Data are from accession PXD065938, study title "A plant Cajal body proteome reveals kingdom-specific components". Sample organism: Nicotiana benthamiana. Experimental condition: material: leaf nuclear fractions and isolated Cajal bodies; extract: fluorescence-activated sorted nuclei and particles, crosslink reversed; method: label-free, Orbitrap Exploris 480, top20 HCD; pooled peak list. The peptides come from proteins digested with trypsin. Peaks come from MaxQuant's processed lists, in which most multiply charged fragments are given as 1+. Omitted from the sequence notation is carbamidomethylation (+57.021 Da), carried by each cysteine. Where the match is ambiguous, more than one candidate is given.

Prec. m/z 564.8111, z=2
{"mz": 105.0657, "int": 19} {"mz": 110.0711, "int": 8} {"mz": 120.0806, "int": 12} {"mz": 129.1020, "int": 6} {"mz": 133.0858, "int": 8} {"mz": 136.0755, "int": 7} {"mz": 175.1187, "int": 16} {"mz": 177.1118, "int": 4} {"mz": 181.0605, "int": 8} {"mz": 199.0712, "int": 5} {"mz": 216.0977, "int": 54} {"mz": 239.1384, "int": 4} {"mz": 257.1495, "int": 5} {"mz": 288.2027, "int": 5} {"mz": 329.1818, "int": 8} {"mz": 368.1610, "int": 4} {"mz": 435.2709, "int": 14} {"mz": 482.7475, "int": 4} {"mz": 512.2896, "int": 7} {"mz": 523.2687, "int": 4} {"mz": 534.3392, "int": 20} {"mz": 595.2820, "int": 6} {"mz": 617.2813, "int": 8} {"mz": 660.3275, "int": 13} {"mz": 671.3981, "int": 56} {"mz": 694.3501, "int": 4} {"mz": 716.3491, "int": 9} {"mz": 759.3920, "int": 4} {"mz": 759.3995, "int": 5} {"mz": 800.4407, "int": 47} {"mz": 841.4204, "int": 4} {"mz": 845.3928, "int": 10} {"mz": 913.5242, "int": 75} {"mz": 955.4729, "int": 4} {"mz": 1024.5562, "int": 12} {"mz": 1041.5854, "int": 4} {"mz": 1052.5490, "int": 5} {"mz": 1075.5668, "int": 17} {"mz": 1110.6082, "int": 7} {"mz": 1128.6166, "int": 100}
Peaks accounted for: y1 +R 175.1187; y2 +I 288.2027; y3 +F 435.2709; y4 +V 534.3392; y5 +H 671.3981; y6 +E 800.4407; y7 +L 913.5242; y8 +Q 1041.5854; b2 +SQ 216.0977; b3 +L 329.1818; b5 +EH 595.2820; b6 +V 694.3501; b7 +F 841.4204; y8-NH3 1024.5562; y8-H2O++ 512.2896; b2-NH3 199.0712; parent 1128.6166; imm(H) 110.0711; imm(F) 120.0806
Leading candidate: SQLEHVFIR, probability 99%
PTMs: none
Chemical formula: C51H81N15O14
Error: -1.0 ppm
Explained intensity: 75%
Observed mass: 1127.608 Da